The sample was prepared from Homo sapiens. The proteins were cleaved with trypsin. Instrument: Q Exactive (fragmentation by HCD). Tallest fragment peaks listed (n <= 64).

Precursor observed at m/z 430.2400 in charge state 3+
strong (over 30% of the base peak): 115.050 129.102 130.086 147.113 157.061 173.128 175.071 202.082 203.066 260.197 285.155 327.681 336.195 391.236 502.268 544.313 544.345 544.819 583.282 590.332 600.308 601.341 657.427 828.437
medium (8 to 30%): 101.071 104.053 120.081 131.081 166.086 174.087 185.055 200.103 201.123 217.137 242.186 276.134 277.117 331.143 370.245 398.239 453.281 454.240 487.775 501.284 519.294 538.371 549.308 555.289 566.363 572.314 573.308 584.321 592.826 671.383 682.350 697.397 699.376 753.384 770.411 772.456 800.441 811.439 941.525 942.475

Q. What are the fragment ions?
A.
imm(Q): 101.071
imm(M): 104.053
y1-H2O+: 129.102
y1-NH3+: 130.086
y1+: 147.113
a2+: 174.087
b2-NH3+: 185.055
internal-AQ: 200.103
b2+: 202.082
y2-H2O+: 242.186
y2+: 260.197
internal-AQM: 331.143
y3+: 391.236
b4-NH3+: 454.240
y8++: 487.775
y4-H2O+: 501.284
y4-NH3+: 502.268
y4+: 519.294
y9++: 544.313
y9++ M+1: 544.819
a5+: 572.314
y5-NH3+: 573.308
b5-NH3+: 583.282
y5+: 590.332
y10-NH3++: 592.826
b5+: 600.308
y10++: 601.341
a6+: 671.383
b6-NH3+: 682.350
b6+: 699.376
b7-NH3+: 753.384
b7+: 770.411

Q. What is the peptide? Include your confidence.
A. SNLREVAQMLK
Confidence: almost certain
Runners-up: none close

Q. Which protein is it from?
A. Tensin-1 (TNS1, Q9HBL0), residues 163 to 173.